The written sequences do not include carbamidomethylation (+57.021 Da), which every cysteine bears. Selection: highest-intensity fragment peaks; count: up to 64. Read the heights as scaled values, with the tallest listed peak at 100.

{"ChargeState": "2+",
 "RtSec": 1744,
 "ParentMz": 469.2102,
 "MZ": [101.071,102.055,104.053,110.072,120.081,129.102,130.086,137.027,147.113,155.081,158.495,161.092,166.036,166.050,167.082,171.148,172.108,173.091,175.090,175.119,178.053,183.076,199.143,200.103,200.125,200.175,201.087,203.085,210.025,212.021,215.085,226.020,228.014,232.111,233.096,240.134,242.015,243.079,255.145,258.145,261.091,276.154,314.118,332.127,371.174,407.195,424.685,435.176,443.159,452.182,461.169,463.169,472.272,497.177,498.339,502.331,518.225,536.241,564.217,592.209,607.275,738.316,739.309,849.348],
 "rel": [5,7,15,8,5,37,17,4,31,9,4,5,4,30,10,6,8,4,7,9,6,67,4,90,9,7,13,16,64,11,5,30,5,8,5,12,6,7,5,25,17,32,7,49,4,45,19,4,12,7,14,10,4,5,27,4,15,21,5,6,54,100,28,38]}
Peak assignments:
| m/z | ion |
|---|---|
| 738.316 | y6 |
| 200.103 | b2 |
| 183.076 | b2-NH3 |
| 607.275 | y5 |
| 332.127 | int(MAE) |
| 407.195 | y3 |
| 849.348 | y7-NH3 |
| 129.102 | y1-H2O |
| 276.154 | y2 |
| 147.113 | y1 |
| 258.145 | y2-H2O |
| 536.241 | y4 |
| 424.685 | y7-H2O++ |
| 130.086 | y1-NH3 |
| 261.091 | int(EM) |
| 203.085 | int(MA) |
| 104.053 | M immonium |
| 518.225 | y4-H2O |
| 461.169 | int(AEME) |
| 201.087 | int(AE) |
| 463.169 | int(MAEM) |
| 172.108 | a2 |
| 102.055 | E immonium |
| 243.079 | int(EM-H2O) |
| 314.118 | b3-NH3 |
| 175.090 | int(MA-CO) |
| 101.071 | Q immonium |
| 233.096 | int(EM-CO) |
| 173.091 | int(AE-CO) |
Assignment: AQMAEMEK (prob. 0.99)
PTMs: none
Elemental formula: C37H64N10O14S2
Monoisotopic mass: 936.4045 Da
Share of listed intensity explained: 67%
Backbone bonds with an ion: 6 of 7
Observed mass: 936.406 Da
Residues the ladder does not order: A1-Q2

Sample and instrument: The peptides result from digestion with trypsin. Tandem mass spectra were obtained on Q Exactive by means of HCD fragmentation.